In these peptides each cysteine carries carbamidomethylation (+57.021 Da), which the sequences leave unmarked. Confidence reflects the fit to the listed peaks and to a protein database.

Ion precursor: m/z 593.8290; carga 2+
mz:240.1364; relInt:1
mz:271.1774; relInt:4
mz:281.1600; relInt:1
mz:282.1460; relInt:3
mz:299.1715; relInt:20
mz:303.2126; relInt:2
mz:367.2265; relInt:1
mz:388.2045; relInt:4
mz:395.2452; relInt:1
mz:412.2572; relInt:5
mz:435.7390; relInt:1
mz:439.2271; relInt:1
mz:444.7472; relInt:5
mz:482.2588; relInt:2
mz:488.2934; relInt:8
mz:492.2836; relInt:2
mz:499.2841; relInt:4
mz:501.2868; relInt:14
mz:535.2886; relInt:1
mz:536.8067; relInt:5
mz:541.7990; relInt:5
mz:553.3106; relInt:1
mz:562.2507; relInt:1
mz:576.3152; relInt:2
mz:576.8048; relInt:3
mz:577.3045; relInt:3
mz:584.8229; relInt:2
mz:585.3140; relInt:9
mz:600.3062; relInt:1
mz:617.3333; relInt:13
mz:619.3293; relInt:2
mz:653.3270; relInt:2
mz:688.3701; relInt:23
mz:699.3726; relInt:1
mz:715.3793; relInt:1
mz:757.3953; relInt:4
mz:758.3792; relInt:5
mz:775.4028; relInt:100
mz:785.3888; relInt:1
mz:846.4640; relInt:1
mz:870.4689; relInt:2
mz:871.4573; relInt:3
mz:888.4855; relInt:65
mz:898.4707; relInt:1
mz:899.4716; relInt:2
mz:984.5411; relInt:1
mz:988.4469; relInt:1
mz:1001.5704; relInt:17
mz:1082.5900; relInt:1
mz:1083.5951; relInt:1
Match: NALLSAENAKR, 99%
PTMs: none | Formula: C49H87N17O17 | Calculated monoisotopic mass: 1185.6466 Da | Precursor mass error: -2.6 ppm | Source protein: ATP synthase subunit b (atpF, A0ABY0LBT2) | Location: 48-58 | Order not shown by the fragments: N8-A9, K10-R11
Identified fragments:
303.2126 → y2
488.2934 → y4
617.3333 → y5
688.3701 → y6
775.4028 → y7
388.2045 → y7²⁺
888.4855 → y8
444.7472 → y8²⁺
1001.5704 → y9
501.2868 → y9²⁺
536.8067 → y10²⁺
299.1715 → b3
412.2572 → b4
499.2841 → b5
600.3062 → y5-NH3
757.3953 → y7-H2O
758.3792 → y7-NH3
870.4689 → y8-H2O
871.4573 → y8-NH3
435.7390 → y8-H2O²⁺
984.5411 → y9-NH3
492.2836 → y9-H2O²⁺
281.1600 → b3-H2O
282.1460 → b3-NH3
482.2588 → b5-NH3
271.1774 → a3
584.8229 → p-H2O²⁺
585.3140 → p-NH3²⁺

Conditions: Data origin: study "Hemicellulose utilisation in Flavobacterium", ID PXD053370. organism=Flavobacterium sp. F52. Sample conditions: strain: DSM2064 (UW101); material: whole cells; medium: minimal A medium with glucose. The proteins were cleaved with trypsin. The instrument used was Orbitrap Fusion.